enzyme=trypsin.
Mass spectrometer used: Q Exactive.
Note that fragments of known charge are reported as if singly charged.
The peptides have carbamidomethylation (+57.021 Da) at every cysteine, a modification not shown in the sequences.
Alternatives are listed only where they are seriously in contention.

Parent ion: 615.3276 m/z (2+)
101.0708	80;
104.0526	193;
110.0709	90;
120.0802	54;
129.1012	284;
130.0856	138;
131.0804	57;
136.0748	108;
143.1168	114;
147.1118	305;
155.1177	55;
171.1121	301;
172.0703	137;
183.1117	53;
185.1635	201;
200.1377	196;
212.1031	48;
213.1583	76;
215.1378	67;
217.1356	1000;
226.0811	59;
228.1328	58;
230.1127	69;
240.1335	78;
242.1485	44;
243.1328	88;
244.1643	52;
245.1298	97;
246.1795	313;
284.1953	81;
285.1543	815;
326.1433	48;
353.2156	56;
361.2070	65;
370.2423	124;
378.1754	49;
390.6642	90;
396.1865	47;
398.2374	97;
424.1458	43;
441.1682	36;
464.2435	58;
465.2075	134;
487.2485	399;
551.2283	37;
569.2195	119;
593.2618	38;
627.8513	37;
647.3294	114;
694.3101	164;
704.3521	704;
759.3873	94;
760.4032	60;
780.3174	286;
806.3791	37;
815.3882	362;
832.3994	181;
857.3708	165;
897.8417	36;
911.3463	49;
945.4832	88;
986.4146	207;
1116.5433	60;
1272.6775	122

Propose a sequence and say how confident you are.
#1 LGNLQGGTQDVK (99%)

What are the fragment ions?
immonium Q = 101.0708 | y1-H2O = 129.1012 | y1-NH3 = 130.0856 | a2 = 143.1168 | y1 = 147.1118 | b2 = 171.1121 | y2 = 246.1795 | b3 = 285.1543 | y3 = 361.2070 | a4 = 370.2423 | b4 = 398.2374 | y9-H2O^2+ = 464.2435 | y6 = 647.3294 | y7 = 704.3521 | y8-NH3 = 815.3882 | y8 = 832.3994 | y9 = 945.4832 | y11 = 1116.5433

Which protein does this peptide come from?
cAMP-dependent protein kinase (DASC09_021640, A0AAV5QJD1, Saccharomycopsis crataegensis), residues 298 to 309.

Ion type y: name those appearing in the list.
y1, y2, y3, y6, y7, y8, y9 and y11.

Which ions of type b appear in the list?
b2, b3 and b4.

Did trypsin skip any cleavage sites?
None were missed.